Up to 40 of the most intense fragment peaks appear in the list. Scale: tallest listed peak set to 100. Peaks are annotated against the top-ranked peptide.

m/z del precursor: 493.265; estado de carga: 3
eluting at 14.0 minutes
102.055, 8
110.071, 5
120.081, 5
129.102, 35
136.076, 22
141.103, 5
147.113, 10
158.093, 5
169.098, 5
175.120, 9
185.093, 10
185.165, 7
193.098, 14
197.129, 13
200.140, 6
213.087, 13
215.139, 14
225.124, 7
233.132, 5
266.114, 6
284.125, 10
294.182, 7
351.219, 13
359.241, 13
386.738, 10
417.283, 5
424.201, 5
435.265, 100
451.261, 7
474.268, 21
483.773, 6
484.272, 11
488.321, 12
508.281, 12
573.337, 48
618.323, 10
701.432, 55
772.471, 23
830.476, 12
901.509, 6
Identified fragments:
147.113	y(1)+ +K
417.283	y(4)+ +AAK
488.321	y(5)+ +A
701.432	y(8)+ +GGV
351.219	y(8)++
830.476	y(9)+ +E
901.509	y(10)+ +A
451.261	y(10)++
508.281	y(11)++ +N
618.323	y(13)++ +GY
129.102	y(1)-H2O+
225.124	b(2)-H2O+
102.055	a(1)+
215.139	a(2)+
136.076	Imm-Y
Best candidate: ELGYNAEGGVAAAKK
Confidence: strong
Molecular formula: C64H104N18O22
Monoisotopic mass: 1476.7573 Da
Explained intensity: 39%
Cleavages seen: 8 of 14
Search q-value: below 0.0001
Species: Methanococcus maripaludis
Measured neutral mass: 1476.773 Da
Order not shown by the fragments: E1-L2, G3-Y4, G8-V10, A12-K14

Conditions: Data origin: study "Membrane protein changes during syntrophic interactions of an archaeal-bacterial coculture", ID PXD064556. Species listed for the study: Nitratidesulfovibrio vulgaris str. Hildenborough and Methanococcus maripaludis S2. Experimental condition: treatment: monoculture; material: whole cells; medium: CCMA medium, anaerobic, 37 °C; time: stationary phase. Proteolysis was carried out with trypsin. Instrument used: Orbitrap Exploris 480. Fragmentation used: HCD.